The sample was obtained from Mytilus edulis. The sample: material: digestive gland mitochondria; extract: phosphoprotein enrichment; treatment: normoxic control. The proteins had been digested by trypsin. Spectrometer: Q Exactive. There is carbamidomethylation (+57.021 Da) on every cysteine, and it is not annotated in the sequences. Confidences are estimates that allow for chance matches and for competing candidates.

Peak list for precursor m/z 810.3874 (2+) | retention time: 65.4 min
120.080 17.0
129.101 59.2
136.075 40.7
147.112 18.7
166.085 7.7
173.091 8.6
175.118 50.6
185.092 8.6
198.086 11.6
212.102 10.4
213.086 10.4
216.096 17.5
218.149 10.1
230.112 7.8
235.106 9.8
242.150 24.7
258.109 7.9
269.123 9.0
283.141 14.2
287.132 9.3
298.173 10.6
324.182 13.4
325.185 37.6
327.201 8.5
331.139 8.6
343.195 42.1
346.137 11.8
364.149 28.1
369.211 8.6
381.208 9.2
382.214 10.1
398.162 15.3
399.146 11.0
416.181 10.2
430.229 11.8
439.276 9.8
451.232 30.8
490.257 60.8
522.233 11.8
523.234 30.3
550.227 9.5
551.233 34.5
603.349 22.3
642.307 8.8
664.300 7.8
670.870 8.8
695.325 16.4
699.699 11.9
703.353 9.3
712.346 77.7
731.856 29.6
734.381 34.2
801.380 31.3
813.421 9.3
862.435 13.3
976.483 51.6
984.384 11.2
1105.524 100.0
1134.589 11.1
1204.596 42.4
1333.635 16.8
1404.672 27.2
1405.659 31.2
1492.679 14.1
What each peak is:
175.118  y1
198.086  b2-H2O
216.096  b2
269.123  b3-H2O
287.132  b3
398.162  b4-H2O
399.146  b4-NH3
416.181  b4
490.257  y4
603.349  y5
734.381  y6
801.380  parent-H2O 2+
862.435  y7
976.483  y8
1105.524  y9
1204.596  y10
1333.635  y11
1404.672  y12
Plausible peptides:
1. QSAEVENQMISVER (confidence 0.99)
Modified residues: none | Molecular formula: C65H110N20O26S | Theoretical neutral mass: 1618.7621 Da | Explained intensity: 39% | Cleavages seen: 10 of 13 | Observed mass: 1618.760 Da | Order taken from the database: Q1-S2, S11-E13